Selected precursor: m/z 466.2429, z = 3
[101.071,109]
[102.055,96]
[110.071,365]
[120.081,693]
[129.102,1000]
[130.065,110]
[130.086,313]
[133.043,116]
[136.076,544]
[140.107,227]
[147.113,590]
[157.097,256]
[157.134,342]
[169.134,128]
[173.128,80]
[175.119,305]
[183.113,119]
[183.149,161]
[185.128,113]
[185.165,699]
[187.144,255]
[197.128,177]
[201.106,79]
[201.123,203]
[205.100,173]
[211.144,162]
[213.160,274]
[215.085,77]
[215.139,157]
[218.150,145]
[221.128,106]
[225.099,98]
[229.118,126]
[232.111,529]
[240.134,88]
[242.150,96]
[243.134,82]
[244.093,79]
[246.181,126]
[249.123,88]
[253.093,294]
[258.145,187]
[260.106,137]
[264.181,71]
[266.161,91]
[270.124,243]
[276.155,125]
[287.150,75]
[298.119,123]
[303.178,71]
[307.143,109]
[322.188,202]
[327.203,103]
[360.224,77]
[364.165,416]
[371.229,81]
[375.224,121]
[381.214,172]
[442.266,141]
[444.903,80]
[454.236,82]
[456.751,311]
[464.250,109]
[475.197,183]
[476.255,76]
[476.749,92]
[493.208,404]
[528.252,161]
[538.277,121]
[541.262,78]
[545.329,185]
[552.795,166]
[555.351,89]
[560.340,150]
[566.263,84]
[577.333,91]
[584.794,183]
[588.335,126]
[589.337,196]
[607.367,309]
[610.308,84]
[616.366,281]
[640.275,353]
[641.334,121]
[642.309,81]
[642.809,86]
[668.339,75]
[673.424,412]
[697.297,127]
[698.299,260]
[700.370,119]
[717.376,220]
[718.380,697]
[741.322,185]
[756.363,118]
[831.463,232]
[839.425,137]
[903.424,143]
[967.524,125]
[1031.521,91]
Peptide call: ALKEITTFEGC[Carbamidomethyl]K
Confidence: 0.99
Modified residues: carbamidomethylation on C11 | Elemental formula: C61H101N15O20S | Theoretical neutral mass: 1395.7068 Da | Precursor mass error: +0.0 ppm | Matched intensity: 27% | Backbone bonds with an ion: 9 of 11 | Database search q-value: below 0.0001 | Protein match: RNA-binding protein 28 (RBM28, Q9NW13) | Residues: 61-72 | Taxon: Homo sapiens | Precursor neutral mass: 1395.707 Da
Fragment assignments: 147.113 is y1, 307.143 is y2, 364.165 is y3, 493.208 is y4, 640.275 is y5, 741.322 is y6, 185.128 is b2, 442.266 is b4, 555.351 is b5, 129.102 is y1-H2O, 130.086 is y1-NH3, 475.197 is y4-H2O, 157.134 is a2, 371.229 is LKE internal, 102.055 is immonium E, 120.081 is immonium F, 133.043 is immonium C(cam)
Looks chimeric with: LDHKFDLM[Oxidation]YAK [z=3] - 218.150 is y2, 229.118 is b2, 381.214 is y3, 528.252 is y4, 641.334 is y5, 756.363 is b6, 903.424 is y7, 1031.521 is y8

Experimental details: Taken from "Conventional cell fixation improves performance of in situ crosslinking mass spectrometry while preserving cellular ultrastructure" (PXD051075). Species in the dataset: Escherichia coli and Homo sapiens. Sample details: strain: A549; material: cells; treatment: no fixation; dose: 1 mM labeling reagent; time: 30 min labeling; medium: Ham's F-12K with 10% FBS. Digested with trypsin. The spectra come from Orbitrap Eclipse, and fragmentation was by HCD.